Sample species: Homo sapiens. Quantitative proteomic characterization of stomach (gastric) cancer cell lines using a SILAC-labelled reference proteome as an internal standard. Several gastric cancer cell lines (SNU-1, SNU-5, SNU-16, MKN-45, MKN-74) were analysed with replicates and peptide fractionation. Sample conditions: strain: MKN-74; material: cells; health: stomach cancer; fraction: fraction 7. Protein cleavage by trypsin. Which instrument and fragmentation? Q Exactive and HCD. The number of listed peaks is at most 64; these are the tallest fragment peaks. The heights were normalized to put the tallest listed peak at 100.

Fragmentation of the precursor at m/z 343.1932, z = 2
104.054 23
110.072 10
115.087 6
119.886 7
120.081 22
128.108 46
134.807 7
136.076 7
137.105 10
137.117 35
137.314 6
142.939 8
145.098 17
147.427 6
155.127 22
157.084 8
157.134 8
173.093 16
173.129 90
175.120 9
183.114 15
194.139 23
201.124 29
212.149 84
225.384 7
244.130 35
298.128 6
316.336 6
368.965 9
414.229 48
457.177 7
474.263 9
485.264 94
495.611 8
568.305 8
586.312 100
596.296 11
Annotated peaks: y1 +K[+8.0142] at 155.13; y2 +G at 212.15; y4 +AM at 414.23; y5 +A at 485.26; y6 +T at 586.31; b2 +VT at 201.12; y1-H2O at 137.12; y2-H2O at 194.14; y6-H2O at 568.31; b2-H2O at 183.11; a2 at 173.13; int. TA-CO at 145.10; int. TA at 173.09; int. TAA at 244.13; immonium M at 104.05
Putative IDs:
1) VTAAMGK[+8.0142] (prob. 0.99)
PTMs: a heavy SILAC label on K7
Molecular formula: C22[13C]6H52N6[15N]2O9S
Calculated monoisotopic mass: 684.3720 Da
Precursor mass error: -0.2 ppm
Share of listed intensity explained: 74%
Cleavages seen: 5 of 6